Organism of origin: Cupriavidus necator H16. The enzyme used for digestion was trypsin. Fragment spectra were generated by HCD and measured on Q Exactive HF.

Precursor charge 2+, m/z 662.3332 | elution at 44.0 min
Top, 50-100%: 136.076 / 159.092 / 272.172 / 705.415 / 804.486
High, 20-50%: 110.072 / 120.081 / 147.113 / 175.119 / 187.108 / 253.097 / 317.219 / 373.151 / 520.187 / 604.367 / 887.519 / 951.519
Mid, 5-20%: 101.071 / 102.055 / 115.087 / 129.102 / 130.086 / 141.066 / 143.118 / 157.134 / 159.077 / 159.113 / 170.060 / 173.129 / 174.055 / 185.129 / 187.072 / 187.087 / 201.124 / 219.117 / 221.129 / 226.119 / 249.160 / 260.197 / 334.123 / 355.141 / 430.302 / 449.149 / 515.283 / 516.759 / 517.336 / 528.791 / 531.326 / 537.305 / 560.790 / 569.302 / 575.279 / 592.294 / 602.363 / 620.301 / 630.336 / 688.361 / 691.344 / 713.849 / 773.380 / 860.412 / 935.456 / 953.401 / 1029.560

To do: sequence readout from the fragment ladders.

Since the precursor at m/z 662.3332 has charge 2+, its neutral mass is 1322.652 Da.

With water plus a proton (19.018) as the starting point, the y ladder from the C-terminus reads:
y1 147.113: +128.095 = K
y2 260.197: +113.084 = L/I
y3 317.219: +57.022 = G
y4 430.302: +113.083 = L/I
y5 517.336: +87.034 = S
y6 604.367: +87.031 = S
y7 705.415: +101.048 = T
y8 804.486: +99.071 = V
y9 951.519: +147.033 = M(+15.99)
What remains between the final y ion and the whole peptide (MH+)? 372.14 = a mass that would fit W + W

b series, N-terminal residue first, counted from a proton (1.007):
b? 187.072: +186.065 = tentatively W, or A + D, or E + G, order unknown
b? 373.151: +186.079 = W
b? 520.187: +147.036 = M(+15.99)

That gives <186.065>WM[Oxidation]VTSSLGLK; these steps do not settle the rest. L is written for L/I.

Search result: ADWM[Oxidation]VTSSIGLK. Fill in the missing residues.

186.065: AD, 186.064 by calculation
The whole peptide comes to 1322.654 Da, against 1322.652 measured.

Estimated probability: 99%
Annotated peaks: 147.113 -> y1; 260.197 -> y2; 317.219 -> y3; 430.302 -> y4; 517.336 -> y5; 604.367 -> y6; 705.415 -> y7; 804.486 -> y8; 951.519 -> y9; 569.302 -> y10^2+; 187.072 -> b2; 373.151 -> b3; 520.187 -> b4; 129.102 -> y1-H2O; 130.086 -> y1-NH3; 887.519 -> y9-CH4SO; 537.305 -> y10-CH4SO^2+; 560.790 -> y10-NH3^2+; 355.141 -> b3-H2O; 159.077 -> a2; 630.336 -> parent-CH4SO^2+; 173.129 -> internal VT-CO; 201.124 -> internal VT; 334.123 -> internal WM[Oxidation]; 449.149 -> internal DWM[Oxidation]; 159.092 -> Imm-W